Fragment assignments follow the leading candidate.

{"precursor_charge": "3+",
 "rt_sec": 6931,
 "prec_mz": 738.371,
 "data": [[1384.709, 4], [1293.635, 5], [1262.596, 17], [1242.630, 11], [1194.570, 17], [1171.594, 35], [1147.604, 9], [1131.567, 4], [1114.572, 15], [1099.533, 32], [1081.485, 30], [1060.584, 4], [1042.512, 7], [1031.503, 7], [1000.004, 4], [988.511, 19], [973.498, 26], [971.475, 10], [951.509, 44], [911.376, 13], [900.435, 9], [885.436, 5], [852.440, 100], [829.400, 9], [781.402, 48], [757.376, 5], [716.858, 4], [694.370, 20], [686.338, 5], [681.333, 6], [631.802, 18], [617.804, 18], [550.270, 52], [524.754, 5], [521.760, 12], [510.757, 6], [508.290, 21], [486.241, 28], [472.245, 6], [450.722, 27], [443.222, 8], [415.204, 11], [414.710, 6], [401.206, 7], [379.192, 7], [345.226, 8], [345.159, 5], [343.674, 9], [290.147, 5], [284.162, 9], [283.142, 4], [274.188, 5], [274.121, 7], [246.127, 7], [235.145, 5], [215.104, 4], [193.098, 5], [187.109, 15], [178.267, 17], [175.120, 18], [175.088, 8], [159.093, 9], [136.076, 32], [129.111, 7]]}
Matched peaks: 136.08 immonium Y, 159.09 immonium W, 175.12 y1, 187.11 a2, 215.10 b2, 274.12 int(SW), 274.19 y2, 284.16 a3, 345.16 int(ASW), 345.23 y3, 415.20 b8++, 450.72 b9++, 486.24 b10++, 508.29 y4, 521.76 b11++, 550.27 b12++, 631.80 b13++, 681.33 b14++, 694.37 y5, 716.86 b15++, 781.40 y6, 829.40 b8, 852.44 y7, 900.44 b9, 951.51 y8, 971.48 b10, 1000.00 y19++, 1042.51 b11, 1099.53 b12, 1114.57 y9, 1171.59 y10, 1242.63 y11, 1262.60 b13, 1384.71 y13
Peptide matches:
1. DVPHSHGVAAAGYVASWYAVR (very high)
Formula: C101H145N29O28
Protein match: Hypothetical conserved protein (RHE_PD00034, Q8KKW4)
Position in protein: 109-129
Organism: Rhizobium etli
Measured neutral mass: 2212.091 Da
Apparently also in the isolation window: SPVLGIYDEDVDR (2+, m/z 739.37): 290.15 y2, 911.38 y7, 1081.49 y9, 1194.57 y10, 1293.64 y11

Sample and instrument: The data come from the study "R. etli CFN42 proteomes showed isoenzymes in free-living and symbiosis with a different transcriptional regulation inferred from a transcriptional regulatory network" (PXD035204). Organism(s): Rhizobium etli CFN 42. Experimental condition: strain: CFN42; material: bacteroids from root nodules; setting: symbiosis with Phaseolus vulgaris; time: 18 days post-inoculation. Proteolysis: trypsin. The spectra come from LTQ, and fragmentation was by HCD.